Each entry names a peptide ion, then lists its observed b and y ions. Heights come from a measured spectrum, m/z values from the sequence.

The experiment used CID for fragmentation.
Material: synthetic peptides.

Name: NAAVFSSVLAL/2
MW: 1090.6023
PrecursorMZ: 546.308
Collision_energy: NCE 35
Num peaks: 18
186.087 9 b2
203.139 19 y2
257.124 9 b3
316.223 11 y3
356.193 27 b4
415.292 31 y4
502.324 71 y5
503.261 100 b5
589.356 40 y6
590.293 20 b6
677.325 23 b7
736.424 53 y7
776.394 18 b8
835.492 11 y8
889.478 40 b9
906.529 6 y9
960.515 52 b10
977.567 8 y10

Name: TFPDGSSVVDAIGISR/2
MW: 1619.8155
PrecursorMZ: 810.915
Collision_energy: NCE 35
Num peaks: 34
249.123 1 b2
262.151 1 y2
346.176 1 b3
375.235 1 y3
432.257 6 y4
461.203 1 b4
465.274 1 y9++
508.790 1 y10++
518.225 1 b5
545.341 2 y5
552.306 1 y11++
580.817 1 y12++
605.257 1 b6
616.378 2 y6
638.331 1 y13++
686.857 100 y14++
692.289 1 b7
731.405 4 y7
760.391 1 y15++
791.357 2 b8
830.473 7 y8
890.425 1 b9
929.541 2 y9
1005.452 1 b10
1016.573 3 y10
1076.490 1 b11
1103.605 1 y11
1160.627 2 y12
1189.573 2 b12
1246.595 1 b13
1275.654 1 y13
1359.679 1 b14
1372.707 5 y14
1446.711 1 b15

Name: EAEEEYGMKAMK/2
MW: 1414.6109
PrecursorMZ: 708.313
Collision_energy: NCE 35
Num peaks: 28
201.087 1 b2
278.153 13 y2
330.130 8 b3
333.177 1 y6++
349.190 29 y3
459.172 12 b4
477.285 22 y4
479.230 11 y8++
534.221 11 b9++
543.752 33 y9++
569.740 1 b10++
588.215 10 b5
608.273 45 y10++
608.326 45 y5
635.260 2 b11++
643.791 62 y11++
665.347 84 y6
751.278 6 b6
808.300 5 b7
828.411 100 y7
939.340 19 b8
957.453 57 y8
1067.435 4 b9
1086.496 43 y9
1138.472 15 b10
1215.538 14 y10
1269.513 27 b11
1286.576 1 y11

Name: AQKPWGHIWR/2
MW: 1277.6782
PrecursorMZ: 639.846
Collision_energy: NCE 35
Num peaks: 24
200.103 5 b2
306.169 1 b5++
328.198 5 b3
334.679 1 b6++
334.685 1 y5++
361.198 7 y2
403.209 1 b7++
425.251 4 b4
427.725 4 y6++
474.282 4 y3
476.251 10 y7++
540.299 39 y8++
552.791 4 b9++
604.328 11 y9++
611.330 37 b5
611.341 37 y4
668.352 7 b6
668.363 7 y5
805.410 2 b7
854.442 5 y6
918.494 9 b8
951.495 100 y7
1079.590 11 y8
1104.574 5 b9

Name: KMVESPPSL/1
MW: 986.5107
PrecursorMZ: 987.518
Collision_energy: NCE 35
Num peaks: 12
316.187 7 y3
359.211 2 b3
413.239 100 y4
488.254 7 b4
500.271 13 y5
575.286 30 b5
629.314 1 y6
672.339 12 b6
728.383 4 y7
769.391 8 b7
856.423 18 b8
859.423 5 y8

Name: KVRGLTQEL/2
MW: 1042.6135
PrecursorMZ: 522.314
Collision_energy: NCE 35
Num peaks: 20
221.150 1 b4++
228.171 1 b2
261.145 2 y2
277.692 1 b5++
328.216 2 b6++
384.272 9 b3
389.203 2 y3
392.245 13 b7++
408.732 1 y7++
456.767 100 b8++
458.267 1 y8++
490.251 7 y4
554.377 11 b5
603.335 1 y5
655.425 4 b6
660.356 2 y6
783.484 21 b7
816.457 7 y7
912.526 2 b8
915.526 9 y8